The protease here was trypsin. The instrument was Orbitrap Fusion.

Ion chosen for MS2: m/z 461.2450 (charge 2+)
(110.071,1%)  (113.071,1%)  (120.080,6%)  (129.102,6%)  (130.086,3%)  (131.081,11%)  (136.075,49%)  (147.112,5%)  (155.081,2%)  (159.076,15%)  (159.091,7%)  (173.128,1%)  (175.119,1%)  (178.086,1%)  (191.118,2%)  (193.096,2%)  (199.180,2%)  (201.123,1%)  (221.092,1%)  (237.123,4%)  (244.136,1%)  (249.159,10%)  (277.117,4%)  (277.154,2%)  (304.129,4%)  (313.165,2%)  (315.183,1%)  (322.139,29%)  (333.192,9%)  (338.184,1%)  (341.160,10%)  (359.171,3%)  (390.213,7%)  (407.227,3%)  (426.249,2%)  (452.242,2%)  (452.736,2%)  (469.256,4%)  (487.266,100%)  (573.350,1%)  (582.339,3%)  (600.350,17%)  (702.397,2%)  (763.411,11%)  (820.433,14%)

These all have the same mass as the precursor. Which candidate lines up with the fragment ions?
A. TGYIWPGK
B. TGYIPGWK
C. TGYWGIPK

Result: B, TGYIPGWK.

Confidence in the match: confident, 99%
Interpreted peaks: y4 = 487.266, immonium Y = 136.075, b3 = 322.139, y5 = 600.350, b2 = 159.076, y7 = 820.433, a2 = 131.081, y6 = 763.411, int. PGW = 341.160, int. YI-28 = 249.159, y2 = 333.192, immonium W = 159.091, y3 = 390.213, y1-18 = 129.102, y1 = 147.112, y4-18 = 469.256, b3-18 = 304.129, y1-17 = 130.086, int. GY-28 = 193.096, int. YI = 277.154, parent-18^2 = 452.242, int. PG = 155.081, y4^2 = 244.136, int. GY = 221.092, y2-18 = 315.183